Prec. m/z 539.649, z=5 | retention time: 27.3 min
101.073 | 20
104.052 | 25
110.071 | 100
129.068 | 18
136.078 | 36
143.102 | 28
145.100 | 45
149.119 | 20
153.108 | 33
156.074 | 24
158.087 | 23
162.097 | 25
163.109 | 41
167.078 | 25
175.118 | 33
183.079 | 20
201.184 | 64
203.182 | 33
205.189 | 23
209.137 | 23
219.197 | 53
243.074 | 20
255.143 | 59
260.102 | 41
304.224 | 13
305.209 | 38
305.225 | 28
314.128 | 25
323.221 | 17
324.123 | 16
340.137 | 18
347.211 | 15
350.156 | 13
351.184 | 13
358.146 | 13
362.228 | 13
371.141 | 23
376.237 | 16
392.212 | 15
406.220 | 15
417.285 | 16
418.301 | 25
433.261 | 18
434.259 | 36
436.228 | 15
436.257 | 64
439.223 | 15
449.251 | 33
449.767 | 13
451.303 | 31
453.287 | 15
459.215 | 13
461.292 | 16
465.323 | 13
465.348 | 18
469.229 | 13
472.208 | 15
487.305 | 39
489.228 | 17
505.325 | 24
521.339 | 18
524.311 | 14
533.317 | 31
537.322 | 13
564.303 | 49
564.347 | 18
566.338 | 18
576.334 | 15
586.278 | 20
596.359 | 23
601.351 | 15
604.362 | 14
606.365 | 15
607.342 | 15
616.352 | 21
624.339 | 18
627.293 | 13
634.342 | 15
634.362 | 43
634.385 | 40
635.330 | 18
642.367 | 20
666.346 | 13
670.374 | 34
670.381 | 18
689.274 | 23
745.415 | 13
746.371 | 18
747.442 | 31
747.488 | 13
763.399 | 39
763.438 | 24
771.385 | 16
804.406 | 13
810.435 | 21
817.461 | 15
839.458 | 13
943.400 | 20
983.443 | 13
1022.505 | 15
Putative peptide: (+304.21)-MQAQMQMQLQGGDGDGGAHGHHV
Chance of being right: 90%
PTMs: an iTRAQ 8-plex tag on the N-terminus
Molecular formula: C102[13C]7H172N37[15N]O36S3
Source protein: Septin (SEPTIN2, A0ABI7XG04)
Position in protein: 382-404
Peak labels:
ion	m/z
Imm-M	104.05
Imm-H	110.07
y2+	255.14
cleaved tag	305.21
b1+	436.26
y10++	472.21
b2+	564.30
y5+	586.28
a3+	607.34
b3+	635.33
b4-NH3+	746.37
b4+	763.40
y10+	943.40
b6+	1022.51

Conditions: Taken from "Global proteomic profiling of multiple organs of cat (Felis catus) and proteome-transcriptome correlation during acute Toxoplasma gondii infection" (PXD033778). The sample under study is from Felis catus. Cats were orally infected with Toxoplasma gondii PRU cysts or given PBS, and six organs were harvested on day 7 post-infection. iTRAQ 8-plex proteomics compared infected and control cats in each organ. Sample details: time: 7 days post-infection. The peptides result from digestion with trypsin. Mass spectrometer used: TripleTOF 5600.